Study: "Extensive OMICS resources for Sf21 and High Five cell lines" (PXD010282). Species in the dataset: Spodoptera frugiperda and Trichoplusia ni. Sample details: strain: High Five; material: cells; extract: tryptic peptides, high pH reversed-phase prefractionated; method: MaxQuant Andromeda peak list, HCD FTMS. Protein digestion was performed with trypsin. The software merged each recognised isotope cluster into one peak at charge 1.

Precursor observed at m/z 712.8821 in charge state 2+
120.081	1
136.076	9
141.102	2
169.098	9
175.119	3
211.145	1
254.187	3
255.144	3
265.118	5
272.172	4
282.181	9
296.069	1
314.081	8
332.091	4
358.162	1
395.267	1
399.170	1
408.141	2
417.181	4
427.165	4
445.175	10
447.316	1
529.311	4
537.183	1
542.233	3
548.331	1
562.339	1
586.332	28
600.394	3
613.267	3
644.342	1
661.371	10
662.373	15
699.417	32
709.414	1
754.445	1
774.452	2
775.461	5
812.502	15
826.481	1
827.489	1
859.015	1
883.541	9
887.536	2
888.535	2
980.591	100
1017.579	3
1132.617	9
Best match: C[Pyro-carbamidomethyl]STLPAILGGSLPR
How sure: moderate
Competing matches: none found
Ion assignments: 141.102 = int PA-CO, 169.098 = int PA, 175.119 = y1, 211.145 = int LP, 255.144 = y2-NH3, 272.172 = y2, 282.181 = int LPA, 314.081 = b3-H2O, 332.091 = b3, 395.267 = int LPAI, 417.181 = a4, 427.165 = b4-H2O, 445.175 = b4, 529.311 = y5, 542.233 = b5, 586.332 = y6, 613.267 = b6, 699.417 = y7, 812.502 = y8, 883.541 = y9, 980.591 = y10